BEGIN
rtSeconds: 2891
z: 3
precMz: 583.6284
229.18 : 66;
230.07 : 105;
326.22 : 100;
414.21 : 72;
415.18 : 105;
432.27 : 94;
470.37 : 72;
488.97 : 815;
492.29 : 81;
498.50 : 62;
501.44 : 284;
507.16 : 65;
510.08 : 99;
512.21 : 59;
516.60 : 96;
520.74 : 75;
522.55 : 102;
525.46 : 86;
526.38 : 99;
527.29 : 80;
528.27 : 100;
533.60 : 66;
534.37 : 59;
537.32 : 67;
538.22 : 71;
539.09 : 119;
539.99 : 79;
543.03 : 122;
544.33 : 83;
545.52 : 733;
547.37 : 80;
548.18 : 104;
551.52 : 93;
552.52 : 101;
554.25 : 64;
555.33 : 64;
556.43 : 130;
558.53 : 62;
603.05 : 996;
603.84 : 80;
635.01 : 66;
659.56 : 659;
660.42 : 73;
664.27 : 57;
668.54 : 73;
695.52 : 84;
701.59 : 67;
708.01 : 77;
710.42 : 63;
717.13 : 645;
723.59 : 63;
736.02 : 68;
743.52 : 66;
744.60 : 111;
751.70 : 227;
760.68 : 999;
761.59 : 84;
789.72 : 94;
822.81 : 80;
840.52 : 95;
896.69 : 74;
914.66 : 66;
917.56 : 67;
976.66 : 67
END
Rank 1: DNSDIDIPLAHHFVR (0.99)
Mods: none
Formula: C77H117N23O24
Monoisotopic mass: 1747.8642 Da
Bond coverage: 8 of 14
Taxon: Saccharomyces cerevisiae
Neutral mass: 1747.863 Da
Stretches of unproven order: D1-N2, D6-I7, P8-L9, H12-R15
Annotation:
mz,ion
230.07,b2
414.21,b4-18
415.18,b4-17
432.27,b4
488.97,y8^2
492.29,b9^2
558.53,y4
603.05,y10^2
659.56,y11^2
695.52,y5
717.13,y12^2
751.70,y13-18^2
760.68,y13^2
976.66,y8

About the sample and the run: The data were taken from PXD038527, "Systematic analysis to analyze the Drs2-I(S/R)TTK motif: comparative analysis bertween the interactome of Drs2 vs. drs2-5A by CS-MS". The analysed material came from Saccharomyces cerevisiae. Sample details: material: cells; treatment: DSSO crosslinking 2.5 mM; extract: GFP-Trap pull-down. Digest: trypsin. Peptides were fragmented with CID and the spectra were recorded on LTQ Orbitrap Velos. Fragments were measured at unit resolution, so match them within 0.5 m/z.